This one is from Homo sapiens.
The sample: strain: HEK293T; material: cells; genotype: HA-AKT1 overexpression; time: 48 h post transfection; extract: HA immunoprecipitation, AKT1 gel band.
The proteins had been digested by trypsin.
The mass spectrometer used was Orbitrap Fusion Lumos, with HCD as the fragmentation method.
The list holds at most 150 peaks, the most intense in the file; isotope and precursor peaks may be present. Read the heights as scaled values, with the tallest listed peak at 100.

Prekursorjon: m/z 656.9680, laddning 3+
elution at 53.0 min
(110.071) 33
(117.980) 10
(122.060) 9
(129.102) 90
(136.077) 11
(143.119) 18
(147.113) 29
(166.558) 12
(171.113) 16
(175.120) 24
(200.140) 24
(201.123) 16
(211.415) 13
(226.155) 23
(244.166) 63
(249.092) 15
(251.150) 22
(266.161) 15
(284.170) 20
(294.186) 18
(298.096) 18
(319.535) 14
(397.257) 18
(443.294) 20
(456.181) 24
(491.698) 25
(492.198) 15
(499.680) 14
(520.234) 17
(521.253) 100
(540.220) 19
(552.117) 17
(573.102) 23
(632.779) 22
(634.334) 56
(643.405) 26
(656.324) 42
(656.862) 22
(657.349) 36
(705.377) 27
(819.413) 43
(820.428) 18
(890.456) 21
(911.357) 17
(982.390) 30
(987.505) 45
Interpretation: TM(+15.99)HC(+57.02)HLDAPANAISVC(+57.02)R [99%]
Calculated monoisotopic mass: 1967.8764 Da | Explained intensity: 45% | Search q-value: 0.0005 | Measured neutral mass: 1967.882 Da | Order not shown by the fragments: T1-M2, H3-D7, S14-C16
Ions assigned:
- y1, 175.120
- y4, 521.253
- y5, 634.334
- y6, 705.377
- y7, 819.413
- y8, 890.456
- y9, 987.505
- b2, 249.092
- b7, 911.357
- b7++, 456.181
- b8, 982.390
- b8++, 491.698
- b9++, 540.220
- internal IS, 201.123
- internal HL, 251.150
- internal HC(+57.02), 298.096
- immonium H, 110.071
- b8++ isotope, 492.198